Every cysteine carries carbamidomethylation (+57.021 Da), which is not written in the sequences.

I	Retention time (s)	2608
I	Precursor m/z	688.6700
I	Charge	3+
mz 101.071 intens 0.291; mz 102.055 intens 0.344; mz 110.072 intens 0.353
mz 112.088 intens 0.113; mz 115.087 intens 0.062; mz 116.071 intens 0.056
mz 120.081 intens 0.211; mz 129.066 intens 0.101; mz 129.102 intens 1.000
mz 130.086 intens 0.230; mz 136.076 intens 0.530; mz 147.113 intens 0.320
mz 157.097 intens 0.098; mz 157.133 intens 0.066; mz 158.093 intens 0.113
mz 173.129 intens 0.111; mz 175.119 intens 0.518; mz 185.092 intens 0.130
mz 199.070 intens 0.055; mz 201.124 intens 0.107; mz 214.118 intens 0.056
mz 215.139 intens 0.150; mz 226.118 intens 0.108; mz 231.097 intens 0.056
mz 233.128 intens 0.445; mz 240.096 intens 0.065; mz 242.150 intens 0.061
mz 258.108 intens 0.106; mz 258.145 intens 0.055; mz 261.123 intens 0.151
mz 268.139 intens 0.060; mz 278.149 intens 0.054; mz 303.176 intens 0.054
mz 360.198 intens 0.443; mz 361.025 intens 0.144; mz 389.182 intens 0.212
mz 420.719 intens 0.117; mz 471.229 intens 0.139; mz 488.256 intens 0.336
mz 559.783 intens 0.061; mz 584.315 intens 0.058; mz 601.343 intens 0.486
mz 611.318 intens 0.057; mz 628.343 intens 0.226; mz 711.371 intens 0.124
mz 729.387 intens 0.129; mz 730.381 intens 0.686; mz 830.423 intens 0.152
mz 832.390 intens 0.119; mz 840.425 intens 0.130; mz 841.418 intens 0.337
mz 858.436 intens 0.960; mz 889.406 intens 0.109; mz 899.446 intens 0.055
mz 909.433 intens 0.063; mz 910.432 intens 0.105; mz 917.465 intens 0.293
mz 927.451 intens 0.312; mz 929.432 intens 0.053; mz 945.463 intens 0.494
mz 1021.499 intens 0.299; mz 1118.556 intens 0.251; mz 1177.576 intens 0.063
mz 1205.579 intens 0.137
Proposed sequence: QRITETESPYQELQGQR via the M+1 peak
P(correct): 90%
Other possibilities: none close
Molecular formula: C86H139N27O32 | Share of listed intensity explained: 69% | Bonds covered: 12 of 16 | From protein: TYRO protein tyrosine kinase-binding protein (TYROBP, O43914) | Residues the ladder does not order: Q1-E5
Annotated peaks:
858.436 → b7
730.381 → y6
136.076 → Imm-Y
175.119 → y1
945.463 → b8
601.343 → y5
233.128 → internal PY-CO
360.198 → y3
102.055 → Imm-E
488.256 → y4
927.451 → b8-H2O
1021.499 → y8
917.465 → a8
101.071 → a1
1118.556 → y9
628.343 → b5
389.182 → internal PYQ
261.123 → internal PY
215.139 → internal IT
471.229 → y4-NH3
1205.579 → b10
185.092 → internal SP
840.425 → b7-H2O
729.387 → b6
711.371 → b6-H2O
158.093 → y1-NH3
112.088 → Imm-R-NH3
258.108 → internal QE
157.097 → internal SP-CO
240.096 → internal QE-H2O
1177.576 → a10
559.783 → y9++
242.150 → internal LQ
268.139 → b2-NH3
584.315 → y5-NH3
611.318 → b5-NH3
231.097 → internal TE
303.176 → y2

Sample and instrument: Origin (species): Homo sapiens. The sample: material: peripheral blood mononuclear cells; treatment: inflammatory stimulation; extract: cytoplasmic protein fraction; method: Q Exactive, shotgun LC-MS/MS. Protease: trypsin. MS2 fragmentation method: HCD.